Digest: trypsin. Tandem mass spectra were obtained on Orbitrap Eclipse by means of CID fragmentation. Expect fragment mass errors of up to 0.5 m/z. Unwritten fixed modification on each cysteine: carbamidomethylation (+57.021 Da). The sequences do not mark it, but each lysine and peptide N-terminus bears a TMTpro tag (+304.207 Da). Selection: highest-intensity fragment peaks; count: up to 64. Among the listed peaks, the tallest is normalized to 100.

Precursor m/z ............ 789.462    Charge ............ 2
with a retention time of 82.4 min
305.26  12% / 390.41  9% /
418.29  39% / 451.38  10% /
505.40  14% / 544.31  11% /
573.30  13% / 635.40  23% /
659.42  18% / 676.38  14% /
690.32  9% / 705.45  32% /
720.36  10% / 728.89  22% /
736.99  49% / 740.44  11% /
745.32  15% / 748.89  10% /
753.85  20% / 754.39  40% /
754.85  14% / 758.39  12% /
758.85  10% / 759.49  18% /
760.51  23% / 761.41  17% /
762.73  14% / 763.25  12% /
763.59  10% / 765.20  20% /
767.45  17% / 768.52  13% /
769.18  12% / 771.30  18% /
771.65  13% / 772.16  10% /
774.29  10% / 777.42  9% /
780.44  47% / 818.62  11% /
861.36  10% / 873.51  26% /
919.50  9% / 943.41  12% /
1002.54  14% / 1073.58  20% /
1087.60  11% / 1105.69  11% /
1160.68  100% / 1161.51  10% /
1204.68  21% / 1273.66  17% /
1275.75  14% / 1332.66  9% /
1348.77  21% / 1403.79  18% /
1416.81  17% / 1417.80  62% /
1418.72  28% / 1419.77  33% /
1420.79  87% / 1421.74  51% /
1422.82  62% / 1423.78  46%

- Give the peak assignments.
  y7+ 659.42, y8+ +T 760.51, y9+ +L 873.51, y10+ +E 1002.54, y11+ +A 1073.58, y12+ +S 1160.68, b1+ +L 418.29, b2+ +S 505.40, b4+ +AE 705.45, b5+ +L 818.62, b6+ +T 919.50, b8+ +SV 1105.69, b9+ +V 1204.68, b10+ +A 1275.75, b11+ +G 1332.66, b12+ +A 1403.79, b8-H2O+ 1087.60, a1+ 390.41, p-H2O++ 780.44, y12+ isotope 1161.51

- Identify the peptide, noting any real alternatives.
  LSAELTSVVAGAR, probability 99%

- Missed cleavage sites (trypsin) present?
  No missed cleavages.

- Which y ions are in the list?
  y7, y8, y9, y10, y11 and y12.

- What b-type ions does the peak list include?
  b1, b2, b4, b5, b6, b8, b9, b10, b11 and b12.